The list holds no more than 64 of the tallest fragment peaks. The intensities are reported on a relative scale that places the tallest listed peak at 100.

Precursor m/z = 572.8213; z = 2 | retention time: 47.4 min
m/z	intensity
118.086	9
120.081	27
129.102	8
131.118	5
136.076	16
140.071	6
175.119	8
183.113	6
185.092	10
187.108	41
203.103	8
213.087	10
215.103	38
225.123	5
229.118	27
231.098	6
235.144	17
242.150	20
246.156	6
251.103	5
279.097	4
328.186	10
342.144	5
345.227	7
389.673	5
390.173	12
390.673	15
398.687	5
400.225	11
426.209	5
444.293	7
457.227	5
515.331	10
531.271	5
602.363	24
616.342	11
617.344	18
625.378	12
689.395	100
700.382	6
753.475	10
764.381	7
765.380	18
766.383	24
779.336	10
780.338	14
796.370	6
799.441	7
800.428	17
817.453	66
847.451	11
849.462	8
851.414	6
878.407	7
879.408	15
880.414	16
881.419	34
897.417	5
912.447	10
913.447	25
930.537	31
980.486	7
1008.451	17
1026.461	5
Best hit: DVLQSSAVVAR (99%)
Molecular formula: C48H85N15O17
Theoretical neutral mass: 1143.6248 Da
Precursor mass error: +2.8 ppm
Intensity explained: 42%
Taxon: Homo sapiens
Measured neutral mass: 1143.628 Da
Peaks accounted for:
mz,ion
175.119,y1+
246.156,y2+
345.227,y3+
444.293,y4+
515.331,y5+
602.363,y6+
689.395,y7+
817.453,y8+
930.537,y9+
215.103,b2+
328.186,b3+
799.441,y8-H2O+
400.225,y8-H2O++
187.108,a2+
242.150,LQ internal

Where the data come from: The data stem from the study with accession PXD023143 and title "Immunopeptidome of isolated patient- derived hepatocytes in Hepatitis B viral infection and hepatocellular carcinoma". The sample derives from Homo sapiens. Peptides analyzed as is, no protease digest. The fragmentation method was HCD, and the measurements were made on Orbitrap Fusion Lumos.